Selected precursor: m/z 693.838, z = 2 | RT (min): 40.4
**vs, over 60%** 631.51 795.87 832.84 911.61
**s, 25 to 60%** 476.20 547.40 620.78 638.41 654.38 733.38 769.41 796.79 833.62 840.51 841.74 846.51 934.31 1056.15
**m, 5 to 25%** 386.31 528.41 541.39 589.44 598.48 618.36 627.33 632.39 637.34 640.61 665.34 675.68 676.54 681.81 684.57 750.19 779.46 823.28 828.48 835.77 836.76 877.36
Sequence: LANEILDAANNTGA
Match probability: 90%
Alternative assignments: nothing close
Chemical formula: C57H95N17O23 | Bonds covered: 5 of 13 | Source protein: Small ribosomal subunit protein uS7 (rpsG, P21469) | Location: 120-133 | Order not fixed by the main ion series: L1-I5, N10-A14
Fragment assignments: 476.20 -> y5 | 541.39 -> b5 | 547.40 -> y6 | 618.36 -> y7 | 637.34 -> b6-17 | 654.38 -> b6 | 733.38 -> y8 | 769.41 -> b7 | 828.48 -> y9-18 | 840.51 -> b8 | 846.51 -> y9 | 911.61 -> b9

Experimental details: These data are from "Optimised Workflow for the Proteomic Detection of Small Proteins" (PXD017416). Sample species: Bacillus subtilis subsp. subtilis str. 168. Digestion protease: trypsin. These are CID spectra. Expect fragment mass errors of up to 0.5 m/z.